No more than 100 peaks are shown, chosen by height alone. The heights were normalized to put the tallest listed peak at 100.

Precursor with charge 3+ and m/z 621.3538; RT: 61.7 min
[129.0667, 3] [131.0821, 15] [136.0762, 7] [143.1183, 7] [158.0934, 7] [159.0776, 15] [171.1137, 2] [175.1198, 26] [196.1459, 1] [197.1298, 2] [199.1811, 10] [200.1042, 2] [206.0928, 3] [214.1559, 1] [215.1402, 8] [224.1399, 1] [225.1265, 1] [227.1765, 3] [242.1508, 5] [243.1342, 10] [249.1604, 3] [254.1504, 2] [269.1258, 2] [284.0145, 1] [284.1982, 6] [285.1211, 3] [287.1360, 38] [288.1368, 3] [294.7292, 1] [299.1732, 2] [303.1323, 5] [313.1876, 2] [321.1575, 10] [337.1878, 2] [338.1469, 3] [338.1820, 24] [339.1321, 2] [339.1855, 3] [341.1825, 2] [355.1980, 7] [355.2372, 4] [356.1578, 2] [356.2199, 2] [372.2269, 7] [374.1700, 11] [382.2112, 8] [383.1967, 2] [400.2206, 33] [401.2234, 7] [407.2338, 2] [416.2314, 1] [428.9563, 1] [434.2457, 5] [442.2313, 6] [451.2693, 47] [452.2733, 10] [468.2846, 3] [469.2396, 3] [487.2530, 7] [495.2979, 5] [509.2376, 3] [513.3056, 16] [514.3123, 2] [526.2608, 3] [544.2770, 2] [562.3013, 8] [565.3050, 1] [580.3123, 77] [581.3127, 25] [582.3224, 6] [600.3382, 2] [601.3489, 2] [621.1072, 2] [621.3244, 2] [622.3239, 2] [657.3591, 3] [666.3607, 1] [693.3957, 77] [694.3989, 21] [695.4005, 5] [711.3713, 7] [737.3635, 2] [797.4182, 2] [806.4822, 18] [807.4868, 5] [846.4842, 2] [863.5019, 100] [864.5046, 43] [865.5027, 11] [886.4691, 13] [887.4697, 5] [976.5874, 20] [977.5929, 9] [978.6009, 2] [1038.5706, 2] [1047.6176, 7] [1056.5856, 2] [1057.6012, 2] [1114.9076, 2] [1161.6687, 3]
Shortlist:
- SAQLISTNALGLLELYR, probability 0.99
Mods: none | Elemental formula: C83H140N22O26 | Error: +4.6 ppm | Matched intensity: 89% | Cleavages seen: 15 of 16 | Protein: Bile acid-CoA:amino acid N-acyltransferase (BAAT, Q14032) | Measured neutral mass: 1861.040 Da | Order not shown by the fragments: S1-A2
Peak assignments: y1 +R at 175.1198; y2 +Y at 338.1820; y3 +L at 451.2693; y4 +E at 580.3123; y5 +L at 693.3957; y6 +L at 806.4822; y7 +G at 863.5019; y8 +L at 976.5874; y9 +A at 1047.6176; y10 +N at 1161.6687; b2 +SA at 159.0776; b3 +Q at 287.1360; b4 +L at 400.2206; b5 +I at 513.3056; b6 +S at 600.3382; b9 +TNA at 886.4691; y1-NH3 at 158.0934; y2-NH3 at 321.1575; y3-NH3 at 434.2457; y4-H2O at 562.3013; y7-NH3 at 846.4842; b3-H2O at 269.1258; b4-H2O at 382.2112; b4-NH3 at 383.1967; b5-H2O at 495.2979; b8-H2O at 797.4182; b11-H2O at 1038.5706; a2 at 131.0821; a4 at 372.2269; int. LG-CO at 143.1183; int. LG at 171.1137; int. LI-CO at 199.1811; int. AQ at 200.1042; int. QL-CO at 214.1559; int. LE-CO at 215.1402; int. LE-H2O at 225.1265; int. LI at 227.1765; int. QL at 242.1508; int. LE at 243.1342; int. LGL at 284.1982; int. STN-H2O at 285.1211; int. NAL at 299.1732; int. STN at 303.1323; int. AQL at 313.1876; int. QLI at 355.2372; int. LLE at 356.2199; int. STNA at 374.1700; Imm-Y at 136.0762; b3 isotope at 288.1368; y2 isotope at 339.1855; b4 isotope at 401.2234; y3 isotope at 452.2733; b5 isotope at 514.3123; y4 isotope at 581.3127; y5 isotope at 694.3989; y5 2nd isotope at 695.4005; y6 isotope at 807.4868; y7 isotope at 864.5046; y7 2nd isotope at 865.5027; b9 isotope at 887.4697; y8 isotope at 977.5929; y8 2nd isotope at 978.6009

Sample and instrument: The sample was taken from Homo sapiens. Dissociation method: HCD.